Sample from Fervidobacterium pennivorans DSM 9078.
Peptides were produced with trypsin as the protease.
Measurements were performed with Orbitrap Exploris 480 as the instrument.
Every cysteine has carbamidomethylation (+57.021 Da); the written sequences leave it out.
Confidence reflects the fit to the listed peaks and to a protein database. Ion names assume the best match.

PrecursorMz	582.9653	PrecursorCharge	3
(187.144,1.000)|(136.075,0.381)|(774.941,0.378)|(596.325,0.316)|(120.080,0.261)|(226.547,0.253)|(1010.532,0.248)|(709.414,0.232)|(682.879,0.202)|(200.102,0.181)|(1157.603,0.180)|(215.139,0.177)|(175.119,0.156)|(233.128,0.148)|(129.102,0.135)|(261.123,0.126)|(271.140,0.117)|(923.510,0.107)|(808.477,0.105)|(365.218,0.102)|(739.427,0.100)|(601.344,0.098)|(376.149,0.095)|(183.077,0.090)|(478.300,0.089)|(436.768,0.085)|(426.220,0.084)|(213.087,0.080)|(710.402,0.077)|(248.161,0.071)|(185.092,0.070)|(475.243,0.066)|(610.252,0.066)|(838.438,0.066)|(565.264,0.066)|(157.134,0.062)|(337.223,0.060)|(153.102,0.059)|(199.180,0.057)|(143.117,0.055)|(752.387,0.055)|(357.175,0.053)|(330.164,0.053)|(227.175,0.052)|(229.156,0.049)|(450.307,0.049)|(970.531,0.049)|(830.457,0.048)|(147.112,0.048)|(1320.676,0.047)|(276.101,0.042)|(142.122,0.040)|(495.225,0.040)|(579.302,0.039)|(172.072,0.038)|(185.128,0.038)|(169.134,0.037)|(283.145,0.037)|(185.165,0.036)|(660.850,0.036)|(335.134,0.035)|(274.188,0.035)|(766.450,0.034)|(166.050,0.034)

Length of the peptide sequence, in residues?
Its length is 15 residues.

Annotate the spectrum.
120.08 -> imm F | 136.08 -> imm Y | 175.12 -> y1 | 185.09 -> internal DP-CO | 187.14 -> a2 | 213.09 -> internal DP | 215.14 -> b2 | 233.13 -> internal PY-CO | 261.12 -> internal PY | 330.16 -> b3 | 376.15 -> internal DPY | 426.22 -> y3 | 495.23 -> internal PYFS | 579.30 -> y10 2+ | 596.33 -> y5 | 610.25 -> internal PYFSD | 660.85 -> y11 2+ | 709.41 -> y6 | 808.48 -> y7 | 923.51 -> y8 | 1010.53 -> y9 | 1157.60 -> y10 | 1320.68 -> y11

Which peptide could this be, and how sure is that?
TIDPYFSDVIGINHR
Match confidence: firm

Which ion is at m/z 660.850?
The ion y11 2+ gives the peak at m/z 660.850; it corresponds to the last 11 residues (YFSDVIGINHR), charge 2+.

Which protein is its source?
3-oxoacyl-(Acyl-carrier-protein) synthase III (Ferpe_0636, H9UB72), residues 30 to 44.